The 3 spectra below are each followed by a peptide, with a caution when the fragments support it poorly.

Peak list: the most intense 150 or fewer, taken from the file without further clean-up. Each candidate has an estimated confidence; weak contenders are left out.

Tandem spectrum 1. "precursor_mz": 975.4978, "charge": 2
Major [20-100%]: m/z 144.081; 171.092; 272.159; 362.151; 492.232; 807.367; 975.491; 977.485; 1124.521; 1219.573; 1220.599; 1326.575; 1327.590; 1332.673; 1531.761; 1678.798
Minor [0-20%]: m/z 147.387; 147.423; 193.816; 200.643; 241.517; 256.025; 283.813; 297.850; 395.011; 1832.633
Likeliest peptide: SALFAQINQGEN(deam)ITSSLR, likely, 75%
Observed mass: 1948.981 Da
Peaks accounted for: {"1219.573": "y11", "1332.673": "y12", "975.491": "precursor++", "977.485": "y9", "1531.761": "y14", "272.159": "b3"}

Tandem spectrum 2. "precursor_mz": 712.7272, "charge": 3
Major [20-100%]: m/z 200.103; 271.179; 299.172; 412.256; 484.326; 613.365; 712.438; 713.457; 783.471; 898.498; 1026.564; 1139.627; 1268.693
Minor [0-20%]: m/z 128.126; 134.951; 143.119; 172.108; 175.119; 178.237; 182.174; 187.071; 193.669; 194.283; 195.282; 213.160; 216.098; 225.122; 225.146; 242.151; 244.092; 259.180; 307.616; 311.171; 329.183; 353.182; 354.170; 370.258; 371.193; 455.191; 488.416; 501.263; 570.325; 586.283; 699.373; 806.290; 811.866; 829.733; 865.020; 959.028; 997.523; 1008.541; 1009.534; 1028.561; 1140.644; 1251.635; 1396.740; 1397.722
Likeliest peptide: (carb)-GVVLSQLQELQDAVEPVLR, likely, 80%
Observed mass: 2135.160 Da
Peaks accounted for: {"898.498": "y8", "299.172": "b3", "200.103": "b2", "484.326": "y4", "1026.564": "y9", "613.365": "y5", "783.471": "y7", "1268.693": "y11", "412.256": "b4", "1139.627": "y10", "271.179": "a3", "216.098": "internal-SQ", "172.108": "a2", "175.119": "y1", "329.183": "internal-LSQ", "1396.740": "y12", "371.193": "internal-LQE", "1009.534": "y9-NH3", "1008.541": "y9-H2O", "213.160": "internal-VL", "311.171": "internal-LSQ-H2O", "997.523": "b9", "242.151": "internal-QL", "353.182": "internal-LQE-H2O", "570.325": "y10++", "187.071": "internal-DA", "244.092": "internal-QD"}

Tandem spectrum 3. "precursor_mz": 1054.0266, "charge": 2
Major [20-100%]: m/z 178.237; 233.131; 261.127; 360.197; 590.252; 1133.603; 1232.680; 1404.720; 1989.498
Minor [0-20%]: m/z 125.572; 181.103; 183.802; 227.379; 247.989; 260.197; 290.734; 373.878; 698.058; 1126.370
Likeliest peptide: M(ox)LVDDIGDVTVTN(deam)DGATILK, likely, 75%
Observed mass: 2106.039 Da
Peaks accounted for: {"1404.720": "y14", "360.197": "b3", "261.127": "b2", "233.131": "a2", "1133.603": "y11", "590.252": "b5", "1232.680": "y12", "260.197": "y2"}

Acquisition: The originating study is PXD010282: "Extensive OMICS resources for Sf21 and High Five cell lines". The study's record names Spodoptera frugiperda and Trichoplusia ni. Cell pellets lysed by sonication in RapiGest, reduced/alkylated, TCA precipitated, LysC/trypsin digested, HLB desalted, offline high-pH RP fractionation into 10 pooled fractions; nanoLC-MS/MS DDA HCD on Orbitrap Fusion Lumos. Proteins were digested with trypsin. Processing: isotope clusters collapsed and converted to charge 1; other peaks left as measured.